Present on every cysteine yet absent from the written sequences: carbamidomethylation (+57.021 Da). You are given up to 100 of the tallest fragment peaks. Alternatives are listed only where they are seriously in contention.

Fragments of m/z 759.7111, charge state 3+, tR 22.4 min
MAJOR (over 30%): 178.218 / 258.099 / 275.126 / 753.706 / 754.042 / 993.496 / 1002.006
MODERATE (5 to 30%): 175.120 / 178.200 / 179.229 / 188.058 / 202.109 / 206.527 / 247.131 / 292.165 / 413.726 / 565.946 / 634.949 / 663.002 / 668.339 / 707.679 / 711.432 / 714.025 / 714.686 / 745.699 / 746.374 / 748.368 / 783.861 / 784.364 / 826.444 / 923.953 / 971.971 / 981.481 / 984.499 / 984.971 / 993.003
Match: HHPEHMSGRPREDRVPPSR, probability 60% or none of these, probability 40%
Explained peaks:
precursor-NH3^3	754.042
y17^2	1002.006
b2	275.126
precursor-H2O^3	753.706
y17-NH3^2	993.496
y17-H2O^2	993.003
y18^3	714.025
b13^2 isotope	784.364
y17^3	668.339
b13^2	783.861
a2	247.131
y6	711.432
y7	826.444
y7^2	413.726
y1	175.120

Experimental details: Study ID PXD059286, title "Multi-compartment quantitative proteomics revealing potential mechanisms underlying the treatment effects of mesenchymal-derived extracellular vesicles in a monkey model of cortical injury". Origin (species): Macaca mulatta. Recorded for this sample: material: depleted plasma; health: cortical injury of primary motor cortex; time: 14 days after injury (before second infusion). Digestion was done with trypsin. Note that the data were acquired on Orbitrap Fusion Lumos with HCD fragmentation.